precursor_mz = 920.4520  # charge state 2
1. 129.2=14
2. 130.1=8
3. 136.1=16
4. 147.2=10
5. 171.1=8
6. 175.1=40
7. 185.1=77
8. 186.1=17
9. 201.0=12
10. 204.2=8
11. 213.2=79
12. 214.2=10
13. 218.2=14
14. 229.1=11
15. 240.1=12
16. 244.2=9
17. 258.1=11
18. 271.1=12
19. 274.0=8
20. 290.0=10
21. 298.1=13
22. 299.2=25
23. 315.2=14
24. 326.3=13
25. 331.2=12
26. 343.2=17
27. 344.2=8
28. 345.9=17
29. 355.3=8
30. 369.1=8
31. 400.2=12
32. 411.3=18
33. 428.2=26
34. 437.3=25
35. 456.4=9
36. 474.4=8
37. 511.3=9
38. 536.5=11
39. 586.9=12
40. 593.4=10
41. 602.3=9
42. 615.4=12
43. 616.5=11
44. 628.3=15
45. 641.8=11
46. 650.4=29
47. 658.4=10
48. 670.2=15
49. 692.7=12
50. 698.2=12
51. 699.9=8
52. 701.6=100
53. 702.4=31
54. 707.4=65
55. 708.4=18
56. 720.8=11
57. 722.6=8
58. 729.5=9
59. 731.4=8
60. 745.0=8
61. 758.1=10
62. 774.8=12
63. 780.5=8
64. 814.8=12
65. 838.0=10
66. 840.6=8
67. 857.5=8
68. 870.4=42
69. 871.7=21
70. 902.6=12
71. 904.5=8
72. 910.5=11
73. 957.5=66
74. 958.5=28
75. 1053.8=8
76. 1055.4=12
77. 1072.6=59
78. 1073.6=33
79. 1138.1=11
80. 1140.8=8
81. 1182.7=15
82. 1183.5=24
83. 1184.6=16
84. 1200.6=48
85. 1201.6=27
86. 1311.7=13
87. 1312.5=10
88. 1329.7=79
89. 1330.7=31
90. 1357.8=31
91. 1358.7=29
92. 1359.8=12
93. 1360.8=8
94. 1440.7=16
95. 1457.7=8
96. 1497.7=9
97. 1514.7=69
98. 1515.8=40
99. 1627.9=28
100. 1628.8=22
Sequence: IVLGQEQDSYGGK(fo)FDR
Confidence in the match: probable
Molecular formula: C80H122N22O28
Calculated mass: 1838.8799 Da
Error: +5.2 ppm
Bond coverage: 13 of 15
Protein: Serum amyloid P-component (APCS, P02743)
Residues: 150-165
Organism: Homo sapiens
Measured neutral mass: 1838.889 Da
Order not shown by the fragments: I1-V2, F14-D15
Matched peaks:
136.1  immonium Y
175.1  y_1
185.1  a_2
213.2  b_2
326.3  b_3
355.3  a_4
437.3  y_3
511.3  b_5
593.4  y_4
650.4  y_5
707.4  y_6
708.4  y_6 iso1
729.5  y_12++
758.1  y_13++
870.4  y_7
957.5  y_8
958.5  y_8 iso1
1072.6  y_9
1073.6  y_9 iso1
1200.6  y_10
1201.6  y_10 iso1
1311.7  y_11-H2O
1312.5  y_11-H2O iso1
1329.7  y_11
1330.7  y_11 iso1
1440.7  y_12-NH3
1457.7  y_12
1497.7  y_13-NH3
1514.7  y_13
1515.8  y_13 iso1
1627.9  y_14
1628.8  y_14 iso1

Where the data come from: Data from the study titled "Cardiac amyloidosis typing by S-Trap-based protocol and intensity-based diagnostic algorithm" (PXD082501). The sample was obtained from Homo sapiens. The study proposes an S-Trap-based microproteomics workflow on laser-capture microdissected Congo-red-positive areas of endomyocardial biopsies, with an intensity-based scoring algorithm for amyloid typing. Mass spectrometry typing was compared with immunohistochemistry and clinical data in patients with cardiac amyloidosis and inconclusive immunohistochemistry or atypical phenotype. Experimental condition: material: endomyocardial biopsy, amyloid-rich microdissected area; clinical group: cardiac amyloidosis; extract: S-Trap tryptic digest. The protease used was trypsin. The instrument was Orbitrap Fusion, and the fragmentation method was HCD. Fragment masses are of low resolution, good to about 0.5 m/z.